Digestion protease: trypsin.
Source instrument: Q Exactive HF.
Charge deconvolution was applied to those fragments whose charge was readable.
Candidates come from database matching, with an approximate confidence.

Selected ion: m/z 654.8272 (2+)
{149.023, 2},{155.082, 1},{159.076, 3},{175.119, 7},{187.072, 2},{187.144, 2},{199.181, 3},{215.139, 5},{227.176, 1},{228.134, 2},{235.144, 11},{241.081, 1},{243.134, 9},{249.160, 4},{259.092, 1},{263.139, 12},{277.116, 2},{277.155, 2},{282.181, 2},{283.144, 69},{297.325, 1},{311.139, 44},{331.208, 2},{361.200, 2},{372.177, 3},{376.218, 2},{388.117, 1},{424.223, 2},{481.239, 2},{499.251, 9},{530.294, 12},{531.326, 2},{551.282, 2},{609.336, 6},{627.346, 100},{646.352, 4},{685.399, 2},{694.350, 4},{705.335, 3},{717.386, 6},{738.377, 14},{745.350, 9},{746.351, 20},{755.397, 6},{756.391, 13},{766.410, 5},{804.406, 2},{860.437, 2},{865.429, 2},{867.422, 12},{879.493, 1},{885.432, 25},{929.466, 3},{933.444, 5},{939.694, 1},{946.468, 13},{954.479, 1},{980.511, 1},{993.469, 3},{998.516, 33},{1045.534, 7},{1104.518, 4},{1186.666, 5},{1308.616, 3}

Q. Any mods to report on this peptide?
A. Modifications to report: none.

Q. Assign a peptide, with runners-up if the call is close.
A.
#1 FYIEEPPGTQK | 0.99

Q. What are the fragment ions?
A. internal PG at 155.082, internal GT at 159.076, internal IE-CO at 215.139, internal EE-H2O at 241.081, internal IE at 243.134, internal YI-CO at 249.160, internal EE at 259.092, internal YI at 277.155, a2 at 283.144, b2 at 311.139, internal IEE at 372.177, y3 at 376.218, b3 at 424.223, internal PPGTQ at 481.239, y5 at 530.294, y6-H2O at 609.336, y6 at 627.346, y7-H2O at 738.377, y7 at 756.391, y8-H2O at 867.422, y8 at 885.432, b8 at 933.444, y9-H2O at 980.511, y9 at 998.516

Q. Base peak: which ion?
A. m/z: 627.346 | Ion: y6 | Description: the last 6 residues (PPGTQK), charge 1+